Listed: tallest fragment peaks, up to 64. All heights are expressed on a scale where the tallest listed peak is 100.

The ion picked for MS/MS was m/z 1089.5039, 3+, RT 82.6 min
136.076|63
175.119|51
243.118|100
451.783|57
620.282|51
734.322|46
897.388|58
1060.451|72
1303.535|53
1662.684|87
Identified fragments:
175.119,y1
620.282,y5
734.322,y6
897.388,y7
1060.451,y8
1303.535,y10
1662.684,y13
136.076,Imm-Y
Putative IDs:
#1 TAGYGINILGMDPLSTPFDNEYYNGLC(+57.02)DR | highly likely, 90%
Modified residues: carbamidomethylation on C27 | Molecular formula: C143H212N36O48S2 | Calculated mass: 3265.4696 Da | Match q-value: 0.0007 | Organism: Equus caballus | Observed mass: 3265.490 Da

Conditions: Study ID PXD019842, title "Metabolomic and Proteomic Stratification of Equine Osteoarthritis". The specimen is from Equus caballus. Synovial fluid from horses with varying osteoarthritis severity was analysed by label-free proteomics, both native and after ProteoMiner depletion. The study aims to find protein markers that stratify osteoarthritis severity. Digestion: trypsin. Acquisition was done on Q Exactive.